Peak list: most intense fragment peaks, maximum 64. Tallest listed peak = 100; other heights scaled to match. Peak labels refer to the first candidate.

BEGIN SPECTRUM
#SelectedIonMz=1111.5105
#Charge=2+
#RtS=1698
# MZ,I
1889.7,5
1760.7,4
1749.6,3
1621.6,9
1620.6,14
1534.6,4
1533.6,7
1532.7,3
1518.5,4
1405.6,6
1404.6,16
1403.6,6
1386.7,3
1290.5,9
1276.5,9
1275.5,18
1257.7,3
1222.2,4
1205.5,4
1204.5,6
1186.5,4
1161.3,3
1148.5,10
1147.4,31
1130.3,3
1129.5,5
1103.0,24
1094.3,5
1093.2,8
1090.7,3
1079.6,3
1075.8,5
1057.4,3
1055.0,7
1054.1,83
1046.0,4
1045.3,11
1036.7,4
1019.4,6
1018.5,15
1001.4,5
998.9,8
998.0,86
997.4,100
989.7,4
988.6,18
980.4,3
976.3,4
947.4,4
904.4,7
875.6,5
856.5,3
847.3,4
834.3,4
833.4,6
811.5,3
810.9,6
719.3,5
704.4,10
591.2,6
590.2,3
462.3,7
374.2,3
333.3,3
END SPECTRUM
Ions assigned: y3 +GTR 333.3, y4 +E 462.3, y5 +E 591.2, y6 +L 704.4, y7 +E 833.4, y8 +A 904.4, y9 +N 1018.5, y10 +E 1147.4, y11 +K 1275.5, y12 +E 1404.6, y13 +E 1533.6, y14 +S 1620.6, y14++ 810.9, y15 +E 1749.6, y15++ 875.6, y17++ +PF 997.4, y18++ +I 1054.1, b8 947.4, b10 +KE 1204.5, b13 +NAE 1518.5, b15 +LE 1760.7, b16 +E 1889.7, y9-NH3 1001.4, y10-H2O 1129.5, y12-H2O 1386.7, y17-H2O++ 988.6, b9-H2O 1057.4, b10-H2O 1186.5, a11 1290.5, y18-H2O++ or y18-NH3++ 1045.3, y9 isotope 1019.4, y10 isotope 1148.5, b10 isotope 1205.5, y11 isotope 1276.5, y12 isotope 1405.6, y13 isotope 1534.6, y14 isotope 1621.6
Peptide call: DIPFESEEKENAELEEGTR - 99%
PTMs: none
Molecular formula: C93H144N24O39
Monoisotopic mass: 2221.0023 Da
Precursor mass error: +1.9 ppm
Observed mass: 2221.006 Da
Residues whose order the peaks leave open: P3-F4, G17-R19

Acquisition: The sample was obtained from Eubacterium limosum. The sample: strain: ATCC 8486; genome: CP019962.1; material: cells; treatment: gamma-butyrobetaine as growth substrate; dose: 50 mM; medium: defined anaerobic low salt medium. Digestion protease: trypsin. These spectra were measured on Orbitrap Fusion. Expect fragment mass errors of up to 0.5 m/z.